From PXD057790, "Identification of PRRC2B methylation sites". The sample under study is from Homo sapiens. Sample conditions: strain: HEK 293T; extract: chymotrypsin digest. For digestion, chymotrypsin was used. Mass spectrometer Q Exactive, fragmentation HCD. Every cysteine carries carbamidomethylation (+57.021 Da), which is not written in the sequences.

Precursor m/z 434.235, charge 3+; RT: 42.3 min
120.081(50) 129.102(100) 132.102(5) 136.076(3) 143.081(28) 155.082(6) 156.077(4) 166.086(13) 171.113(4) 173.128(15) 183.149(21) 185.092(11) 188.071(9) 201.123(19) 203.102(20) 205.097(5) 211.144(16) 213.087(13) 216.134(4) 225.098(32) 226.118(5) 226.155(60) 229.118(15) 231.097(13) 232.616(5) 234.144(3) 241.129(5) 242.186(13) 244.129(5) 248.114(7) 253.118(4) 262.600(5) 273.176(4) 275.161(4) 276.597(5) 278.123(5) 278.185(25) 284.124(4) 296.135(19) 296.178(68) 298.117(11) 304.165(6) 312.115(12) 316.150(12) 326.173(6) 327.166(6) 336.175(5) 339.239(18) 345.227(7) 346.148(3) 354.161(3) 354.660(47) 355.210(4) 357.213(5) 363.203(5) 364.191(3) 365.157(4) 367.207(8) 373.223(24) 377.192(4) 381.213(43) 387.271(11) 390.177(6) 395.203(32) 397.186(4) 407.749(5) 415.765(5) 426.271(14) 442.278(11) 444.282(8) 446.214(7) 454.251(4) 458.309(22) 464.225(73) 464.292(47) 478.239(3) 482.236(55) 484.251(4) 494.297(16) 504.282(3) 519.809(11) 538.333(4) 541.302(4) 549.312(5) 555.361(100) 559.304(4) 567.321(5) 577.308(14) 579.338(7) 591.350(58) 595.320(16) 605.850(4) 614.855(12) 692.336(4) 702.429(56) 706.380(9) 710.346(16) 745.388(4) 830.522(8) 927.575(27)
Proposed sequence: HSAVSLDPIKSF (firm, 99%)
Mods: none
Explained intensity: 38%
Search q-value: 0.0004
From protein: Serine-threonine kinase receptor-associated protein (STRAP, Q9Y3F4)
Position in protein: 209-220
Species: Homo sapiens
Measured neutral mass: 1299.683 Da
Order not fixed by the main ion series: H1-S2
Identified fragments: 120.08 imm. F; 166.09 y1; 225.10 b2; 232.62 b5-H2O(2+); 253.12 y2; 278.12 b3-H2O; 296.14 b3; 296.18 y5(2+); 316.15 internal-SLD; 326.17 internal-LDP; 339.24 internal-PIK; 363.20 y3-H2O; 367.21 a4; 377.19 b4-H2O; 381.21 y3; 395.20 b4; 426.27 internal-PIKS; 464.23 b5-H2O; 482.24 b5; 494.30 y4; 559.30 b11-H2O(2+); 567.32 a6; 577.31 b6-H2O; 591.35 y5; 595.32 b6; 692.34 b7-H2O; 706.38 y6; 710.35 b7
Further peaks fit a co-eluting peptide: AATEPKFPAVRL [z=3] - 132.10 y1; 143.08 b2; 244.13 b3; 387.27 y3; 458.31 y4; 555.36 y5; 702.43 y6; 745.39 b7; 830.52 y7; 927.58 y8